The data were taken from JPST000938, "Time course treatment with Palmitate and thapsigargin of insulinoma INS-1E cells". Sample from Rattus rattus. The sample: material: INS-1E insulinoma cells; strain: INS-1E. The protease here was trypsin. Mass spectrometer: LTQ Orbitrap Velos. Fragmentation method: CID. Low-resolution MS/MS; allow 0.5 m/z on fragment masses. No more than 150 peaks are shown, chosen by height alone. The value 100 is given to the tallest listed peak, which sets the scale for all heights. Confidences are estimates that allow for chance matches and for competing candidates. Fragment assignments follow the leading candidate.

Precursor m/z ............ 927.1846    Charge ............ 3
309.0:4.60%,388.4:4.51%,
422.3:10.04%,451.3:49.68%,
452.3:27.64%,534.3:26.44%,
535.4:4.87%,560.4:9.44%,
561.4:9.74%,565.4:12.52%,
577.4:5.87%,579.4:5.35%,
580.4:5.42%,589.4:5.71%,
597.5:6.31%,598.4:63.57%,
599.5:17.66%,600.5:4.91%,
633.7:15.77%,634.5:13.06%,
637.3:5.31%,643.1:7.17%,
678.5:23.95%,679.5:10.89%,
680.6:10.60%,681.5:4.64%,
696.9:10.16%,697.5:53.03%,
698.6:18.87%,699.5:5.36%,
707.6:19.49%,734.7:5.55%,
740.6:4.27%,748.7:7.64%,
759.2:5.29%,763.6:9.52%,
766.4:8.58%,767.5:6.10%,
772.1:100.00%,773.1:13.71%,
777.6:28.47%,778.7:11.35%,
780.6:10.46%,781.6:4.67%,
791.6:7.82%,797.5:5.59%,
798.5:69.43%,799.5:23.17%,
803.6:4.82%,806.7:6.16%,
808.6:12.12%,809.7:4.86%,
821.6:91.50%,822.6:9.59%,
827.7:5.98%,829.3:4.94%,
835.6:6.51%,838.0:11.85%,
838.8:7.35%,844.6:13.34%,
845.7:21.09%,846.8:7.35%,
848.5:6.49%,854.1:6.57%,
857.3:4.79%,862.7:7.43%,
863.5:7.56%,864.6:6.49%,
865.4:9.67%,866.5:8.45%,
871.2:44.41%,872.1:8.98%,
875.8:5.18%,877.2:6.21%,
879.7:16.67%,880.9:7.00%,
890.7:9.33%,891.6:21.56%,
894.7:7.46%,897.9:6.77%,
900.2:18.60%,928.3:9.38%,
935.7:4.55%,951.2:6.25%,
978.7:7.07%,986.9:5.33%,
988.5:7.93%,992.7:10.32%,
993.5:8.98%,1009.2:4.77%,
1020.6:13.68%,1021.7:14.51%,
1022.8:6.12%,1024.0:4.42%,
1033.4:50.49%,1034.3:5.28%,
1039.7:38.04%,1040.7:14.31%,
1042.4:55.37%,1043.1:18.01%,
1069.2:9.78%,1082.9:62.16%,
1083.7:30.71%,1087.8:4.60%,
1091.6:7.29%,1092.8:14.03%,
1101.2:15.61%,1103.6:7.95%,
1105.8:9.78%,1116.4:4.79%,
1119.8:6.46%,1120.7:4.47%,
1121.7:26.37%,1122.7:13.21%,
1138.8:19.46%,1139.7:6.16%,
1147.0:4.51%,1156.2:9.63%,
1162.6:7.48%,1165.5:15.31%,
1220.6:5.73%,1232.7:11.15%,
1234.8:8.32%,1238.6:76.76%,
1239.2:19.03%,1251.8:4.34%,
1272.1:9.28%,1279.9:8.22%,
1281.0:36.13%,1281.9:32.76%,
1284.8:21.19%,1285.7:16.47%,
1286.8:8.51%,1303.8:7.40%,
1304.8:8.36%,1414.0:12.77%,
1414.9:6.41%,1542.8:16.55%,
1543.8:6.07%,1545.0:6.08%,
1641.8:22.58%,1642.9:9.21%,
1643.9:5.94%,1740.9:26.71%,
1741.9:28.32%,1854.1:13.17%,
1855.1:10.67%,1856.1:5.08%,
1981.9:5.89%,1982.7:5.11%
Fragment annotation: 451.3 = y1; 598.4 = y2; 697.5 = y3; 798.5 = y4; 1039.7 = y6; 1138.8 = y7; 748.7 = y10²⁺; 565.4 = b2; 678.5 = b3; 777.6 = b4; 1020.6 = b6; 1121.7 = b7; 1284.8 = b8; 707.6 = b9²⁺; 1542.8 = b10; 772.1 = b10²⁺; 821.6 = b11²⁺; 1740.9 = b12; 871.2 = b12²⁺; 1854.1 = b13; 1042.4 = b15²⁺; 1091.6 = b16²⁺; 1165.5 = b17²⁺; 580.4 = y2-H2O; 1021.7 = y6-H2O; 1103.6 = b7-H2O; 1033.4 = b15-H2O²⁺; 1082.9 = b16-H2O²⁺; 992.7 = a6; 599.5 = y2 M+1; 679.5 = b3 M+1; 698.6 = y3 M+1; 778.7 = b4 M+1; 799.5 = y4 M+1; 1022.8 = y6-H2O M+1; 1040.7 = y6 M+1; 1122.7 = b7 M+1; 1139.7 = y7 M+1; 1285.7 = b8 M+1; 1543.8 = b10 M+1; 1741.9 = b12 M+1; 1855.1 = b13 M+1
Potential peptides:
#1 (+304.21)-FILVENTYEEVVLQTVM(+15.99)K(+304.21), probability 99%
PTMs: an iTRAQ 8-plex tag on the N-terminus, oxidation on M17 and an iTRAQ 8-plex tag on K18
Chemical formula: C113[13C]14H207N27[15N]2O37S
Calculated mass: 2778.5339 Da
Error: -0.7 ppm
Intensity explained: 52%
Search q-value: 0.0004
Observed mass: 2778.532 Da